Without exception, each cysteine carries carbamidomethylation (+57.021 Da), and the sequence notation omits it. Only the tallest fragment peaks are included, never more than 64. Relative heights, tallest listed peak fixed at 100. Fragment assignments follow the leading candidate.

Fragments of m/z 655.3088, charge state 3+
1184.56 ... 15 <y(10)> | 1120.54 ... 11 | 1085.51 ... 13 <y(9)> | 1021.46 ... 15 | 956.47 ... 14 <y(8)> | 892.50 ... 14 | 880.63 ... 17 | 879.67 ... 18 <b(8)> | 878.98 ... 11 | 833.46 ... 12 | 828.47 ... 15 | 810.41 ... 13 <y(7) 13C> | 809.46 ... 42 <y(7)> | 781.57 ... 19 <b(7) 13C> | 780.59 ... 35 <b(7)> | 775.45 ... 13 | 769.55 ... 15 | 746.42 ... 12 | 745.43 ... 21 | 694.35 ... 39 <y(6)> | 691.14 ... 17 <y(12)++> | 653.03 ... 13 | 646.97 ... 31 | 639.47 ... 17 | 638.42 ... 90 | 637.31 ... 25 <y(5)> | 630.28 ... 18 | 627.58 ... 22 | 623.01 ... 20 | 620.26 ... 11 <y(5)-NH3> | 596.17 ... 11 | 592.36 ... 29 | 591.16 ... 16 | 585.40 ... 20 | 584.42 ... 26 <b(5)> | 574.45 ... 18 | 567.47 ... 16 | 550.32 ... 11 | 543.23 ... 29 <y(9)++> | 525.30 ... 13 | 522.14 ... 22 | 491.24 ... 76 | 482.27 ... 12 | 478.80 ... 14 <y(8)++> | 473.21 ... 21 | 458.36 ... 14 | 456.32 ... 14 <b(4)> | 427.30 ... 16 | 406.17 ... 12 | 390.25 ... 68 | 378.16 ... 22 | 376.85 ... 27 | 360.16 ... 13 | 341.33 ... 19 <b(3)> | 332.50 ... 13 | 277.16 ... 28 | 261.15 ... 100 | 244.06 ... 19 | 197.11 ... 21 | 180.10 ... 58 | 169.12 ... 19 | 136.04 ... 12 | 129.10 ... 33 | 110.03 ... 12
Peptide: IKVDQPVVEM(ox)DGDEM(ox)AR
Match probability: 0.99
Modifications: oxidation on M10 and oxidation on M15
Molecular formula: C80H134N22O31S2
Precursor error: +1.0 ppm
Cleavages seen: 9 of 16
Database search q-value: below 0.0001
Protein match: isocitrate dehydrogenase (NADP(+)) (TGME49_266760, A0A125YV86)
Protein positions: 182-198
Organism: Toxoplasma gondii

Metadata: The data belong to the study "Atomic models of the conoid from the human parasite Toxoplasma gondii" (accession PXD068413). The specimen is from Toxoplasma gondii. Proteolytic enzyme: trypsin. Spectra from Orbitrap Eclipse. The fragment scans are low resolution (about ±0.5 m/z).